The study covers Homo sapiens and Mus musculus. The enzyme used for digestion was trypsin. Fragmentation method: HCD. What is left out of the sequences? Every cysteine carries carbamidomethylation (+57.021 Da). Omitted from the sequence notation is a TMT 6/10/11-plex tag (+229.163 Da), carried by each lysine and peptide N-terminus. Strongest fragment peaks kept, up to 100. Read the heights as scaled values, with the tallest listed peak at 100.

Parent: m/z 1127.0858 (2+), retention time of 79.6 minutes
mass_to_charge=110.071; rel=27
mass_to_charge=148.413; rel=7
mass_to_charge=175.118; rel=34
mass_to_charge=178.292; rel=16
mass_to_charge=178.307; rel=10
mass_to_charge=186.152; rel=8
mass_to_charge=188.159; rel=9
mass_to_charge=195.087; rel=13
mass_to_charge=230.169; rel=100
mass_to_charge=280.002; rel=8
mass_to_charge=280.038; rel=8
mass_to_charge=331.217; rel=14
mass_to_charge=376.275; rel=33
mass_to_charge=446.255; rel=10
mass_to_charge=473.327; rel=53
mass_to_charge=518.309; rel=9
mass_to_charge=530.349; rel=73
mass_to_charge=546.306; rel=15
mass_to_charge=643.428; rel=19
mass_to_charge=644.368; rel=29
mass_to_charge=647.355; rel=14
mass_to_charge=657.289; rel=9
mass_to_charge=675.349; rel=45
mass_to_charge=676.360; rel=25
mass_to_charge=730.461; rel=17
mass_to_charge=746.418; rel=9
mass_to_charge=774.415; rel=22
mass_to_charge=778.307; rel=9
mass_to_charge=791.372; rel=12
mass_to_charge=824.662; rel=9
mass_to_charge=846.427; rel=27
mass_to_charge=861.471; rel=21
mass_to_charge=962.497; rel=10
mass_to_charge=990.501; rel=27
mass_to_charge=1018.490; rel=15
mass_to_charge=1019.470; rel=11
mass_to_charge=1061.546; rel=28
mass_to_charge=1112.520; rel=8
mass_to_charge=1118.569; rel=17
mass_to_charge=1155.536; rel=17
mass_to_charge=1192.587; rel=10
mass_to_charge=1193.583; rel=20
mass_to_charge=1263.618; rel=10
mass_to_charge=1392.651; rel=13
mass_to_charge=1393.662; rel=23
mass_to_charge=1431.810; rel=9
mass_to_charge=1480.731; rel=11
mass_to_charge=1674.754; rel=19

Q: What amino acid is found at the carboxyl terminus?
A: K, lysine.

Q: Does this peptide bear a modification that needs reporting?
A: No, nothing to report.

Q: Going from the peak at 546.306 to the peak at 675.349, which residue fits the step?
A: With a residue mass of 129.043, glutamate (E) matches the gap of 129.043.

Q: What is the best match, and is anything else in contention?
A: TNTEVSEAMAEMSLGPK
Reliability: 0.90
Other possibilities: none in contention

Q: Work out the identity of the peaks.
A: 230.169 [intact tag], 530.349 [y3], 473.327 [y2], 675.349 [b4], 376.275 [y1], 1061.546 [b8], 990.501 [b7], 774.415 [b5], 643.428 [y4], 1118.569 [precursor-17(2+)], 730.461 [y5], 546.306 [b3], 647.355 [a4], 331.217 [b1], 1392.651 [b11], 1192.587 [b9], 1263.618 [b10], 962.497 [a7], 518.309 [a3], 746.418 [a5]

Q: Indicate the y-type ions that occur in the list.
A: y1, y2, y3, y4 and y5.

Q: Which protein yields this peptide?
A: Ankyrin repeat and LEM domain-containing protein 2 (Ankle2, Q6P1H6, Mus musculus), residues 803 to 819.

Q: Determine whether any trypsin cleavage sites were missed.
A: No.